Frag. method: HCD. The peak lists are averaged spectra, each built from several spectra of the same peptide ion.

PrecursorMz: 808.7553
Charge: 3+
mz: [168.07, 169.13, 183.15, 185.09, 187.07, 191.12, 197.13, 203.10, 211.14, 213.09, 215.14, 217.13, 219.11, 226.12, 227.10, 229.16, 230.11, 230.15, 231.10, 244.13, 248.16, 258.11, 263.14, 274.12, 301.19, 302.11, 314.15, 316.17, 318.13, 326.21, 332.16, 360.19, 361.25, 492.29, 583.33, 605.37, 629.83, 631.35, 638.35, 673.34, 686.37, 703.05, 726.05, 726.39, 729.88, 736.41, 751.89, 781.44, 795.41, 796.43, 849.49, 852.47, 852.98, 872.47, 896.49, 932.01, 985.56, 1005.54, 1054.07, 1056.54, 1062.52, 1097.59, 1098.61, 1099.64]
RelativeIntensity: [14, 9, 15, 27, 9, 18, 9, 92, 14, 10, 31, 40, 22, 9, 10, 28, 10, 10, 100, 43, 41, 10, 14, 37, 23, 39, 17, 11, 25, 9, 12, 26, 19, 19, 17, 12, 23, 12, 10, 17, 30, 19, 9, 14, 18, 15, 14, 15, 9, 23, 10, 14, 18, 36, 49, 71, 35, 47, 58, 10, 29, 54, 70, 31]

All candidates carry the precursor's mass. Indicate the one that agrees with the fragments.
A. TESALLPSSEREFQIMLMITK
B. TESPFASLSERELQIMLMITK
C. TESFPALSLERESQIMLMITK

TESPFASLSERELQIMLMITK, labeled B. b and y ions with a match: 10 for A, 15 for B and 13 for C.

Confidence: high
Matched peaks:
SP internal	185.09
FA-CO internal	191.12
IT-H2O internal	197.13
a2	203.10
b2-H2O	213.09
IT internal	215.14
FA internal	219.11
y2-H2O	230.15
b2	231.10
y2	248.16
SPF-H2O internal	314.15
PFA internal	316.17
b3	318.13
SPF internal	332.16
y6-NH3²⁺	360.19
y3	361.25
y4	492.29
y5	605.37
y18³⁺	703.05
y6	736.41
y13²⁺	796.43
y7	849.49
y14²⁺	852.98
y15²⁺	896.49
y16²⁺	932.01
y17²⁺	1005.54
y18²⁺	1054.07
y19²⁺	1097.59